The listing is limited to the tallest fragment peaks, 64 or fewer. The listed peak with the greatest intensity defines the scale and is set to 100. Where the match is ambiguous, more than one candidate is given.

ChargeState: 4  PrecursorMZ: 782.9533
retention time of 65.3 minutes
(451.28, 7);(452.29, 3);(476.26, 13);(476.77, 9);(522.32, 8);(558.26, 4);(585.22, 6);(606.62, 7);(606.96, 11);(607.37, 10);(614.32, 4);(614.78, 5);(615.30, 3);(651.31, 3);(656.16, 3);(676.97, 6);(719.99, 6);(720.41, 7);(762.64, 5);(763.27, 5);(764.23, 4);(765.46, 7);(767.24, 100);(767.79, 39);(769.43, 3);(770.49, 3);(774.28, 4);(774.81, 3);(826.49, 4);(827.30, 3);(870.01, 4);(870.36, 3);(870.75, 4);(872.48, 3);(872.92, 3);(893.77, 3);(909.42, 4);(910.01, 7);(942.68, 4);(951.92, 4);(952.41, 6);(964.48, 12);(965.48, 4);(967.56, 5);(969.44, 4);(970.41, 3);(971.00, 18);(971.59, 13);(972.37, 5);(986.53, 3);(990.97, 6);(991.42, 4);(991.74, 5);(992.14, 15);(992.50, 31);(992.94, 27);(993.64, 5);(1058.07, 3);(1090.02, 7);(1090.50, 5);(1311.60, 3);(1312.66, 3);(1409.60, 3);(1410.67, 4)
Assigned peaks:
| m/z | ion |
|---|---|
| 451.28 | y1 |
| 476.26 | b3(2+) |
| 522.32 | y2 |
| 606.96 | b8(3+) |
| 651.31 | y3 |
| 720.41 | y4-H2O |
| 872.48 | y10(2+) |
| 1311.60 | y9 |
Likeliest peptide: [TMTpro]-VK[TMTpro]DYISAK[TMTpro]PLEM[Oxidation]SSEAK[TMTpro]
Confidence: high, 99%
Calculated monoisotopic mass: 3127.7945 Da | Precursor mass error: -3.3 ppm | Bonds covered: 6 of 16 | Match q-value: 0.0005 | Source protein: StAR-related lipid transfer protein 7, mitochondrial (STARD7, Q9NQZ5) | Location: 332-348 | Order taken from the database: V1-D3, Y4-A7, P9-S14

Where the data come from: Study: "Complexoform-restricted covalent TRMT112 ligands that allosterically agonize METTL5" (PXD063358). Sample source (organism): Homo sapiens. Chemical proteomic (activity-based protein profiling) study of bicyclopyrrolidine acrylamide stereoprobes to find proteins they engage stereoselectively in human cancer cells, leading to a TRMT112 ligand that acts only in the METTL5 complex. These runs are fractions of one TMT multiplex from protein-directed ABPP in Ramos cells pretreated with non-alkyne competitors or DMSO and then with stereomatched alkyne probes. Sample conditions: strain: Ramos; material: cells; extract: streptavidin enrichment of probe-labelled proteins (protein-directed ABPP); method: TMT multiplex, MS3, Orbitrap; multiplexed conditions: DMSO or competitors FWG-1A, FWG-1B, FWG-2A, FWG-2B (50 µM, 3 h) followed by alkyne probes FWG-3A, FWG-3B, FWG-4A, FWG-4B (10 µM, 1 h); fraction: 09. The peptides result from digestion with trypsin. Precursor fragmentation: CID. Low-resolution MS/MS; allow 0.5 m/z on fragment masses.